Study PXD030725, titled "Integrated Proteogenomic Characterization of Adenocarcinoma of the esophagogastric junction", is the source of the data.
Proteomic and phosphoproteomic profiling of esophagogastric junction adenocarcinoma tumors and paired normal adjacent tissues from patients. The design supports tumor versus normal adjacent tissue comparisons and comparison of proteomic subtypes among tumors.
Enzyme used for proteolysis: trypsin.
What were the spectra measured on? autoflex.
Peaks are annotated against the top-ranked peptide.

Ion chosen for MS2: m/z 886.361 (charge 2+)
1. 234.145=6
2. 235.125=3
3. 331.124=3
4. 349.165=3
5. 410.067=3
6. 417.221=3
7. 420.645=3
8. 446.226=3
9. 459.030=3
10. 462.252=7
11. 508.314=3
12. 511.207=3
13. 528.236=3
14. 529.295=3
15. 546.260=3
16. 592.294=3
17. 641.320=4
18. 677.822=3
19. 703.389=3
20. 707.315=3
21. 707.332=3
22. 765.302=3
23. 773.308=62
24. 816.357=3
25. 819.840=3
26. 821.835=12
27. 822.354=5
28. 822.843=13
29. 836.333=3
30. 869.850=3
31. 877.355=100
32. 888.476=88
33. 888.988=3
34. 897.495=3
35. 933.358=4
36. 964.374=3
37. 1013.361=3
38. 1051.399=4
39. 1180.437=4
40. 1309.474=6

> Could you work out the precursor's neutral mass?
The expression (m/z − 1.00728) × 2 evaluates to 1770.707 Da.

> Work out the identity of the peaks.
234.145,y2 +SK
349.165,y3 +D
462.252,y4 +L
1051.399,y9
1180.437,y10 +E
1309.474,y11 +E
773.308,y13(2+) +HV
821.835,y14(2+) +P
836.333,b7
933.358,b8-18
877.355,prec-18(2+)

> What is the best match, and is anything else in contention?
EPHVEEDDDDELDSK
Posterior probability: 0.99
Also possible: none close

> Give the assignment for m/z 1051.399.
Identity of m/z 1051.399: y9 - the last 9 residues (DDDDELDSK), charge 1+.